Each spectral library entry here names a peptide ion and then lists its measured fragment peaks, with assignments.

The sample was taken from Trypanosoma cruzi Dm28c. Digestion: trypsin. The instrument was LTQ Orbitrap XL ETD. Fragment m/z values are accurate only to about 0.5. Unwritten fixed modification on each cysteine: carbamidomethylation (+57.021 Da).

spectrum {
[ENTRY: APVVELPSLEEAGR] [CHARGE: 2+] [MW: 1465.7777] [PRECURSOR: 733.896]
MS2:
268.15 4 [b3],
339.24 3 [a4],
377.32 3,
379.30 4,
425.32 6,
435.38 3,
450.92 3,
468.23 4,
478.34 4 [b5-H2O],
496.34 9 [b5],
497.38 4,
510.44 4,
514.45 3,
523.35 4,
537.37 3,
538.41 6,
540.38 3,
541.41 3,
561.38 6 [y5],
562.33 5,
568.45 6,
578.37 4,
579.23 7,
580.27 11,
581.40 15 [a6],
582.44 5,
586.47 5,
598.31 3,
603.48 3,
609.38 24 [b6],
610.34 8 [b6 isotope],
625.54 3,
634.24 5,
640.62 3,
643.29 7,
646.28 5,
655.80 4,
657.25 19,
666.36 5,
670.34 3,
674.23 5,
687.59 5,
688.50 5 [b7-H2O],
689.37 5,
697.34 3,
698.36 6,
699.15 7,
701.65 5,
703.36 4,
704.23 5,
705.35 5,
706.48 5 [b7],
762.19 3,
858.46 100 [y8],
859.51 35 [y8 isotope],
881.79 3,
900.57 23,
971.54 21 [y9],
972.51 9 [y9 isotope],
1063.68 5,
1100.65 22 [y10],
1101.55 6 [y10 isotope],
1199.76 14 [y11],
1200.59 9 [y11 isotope]
}
Assignment confidence: 99%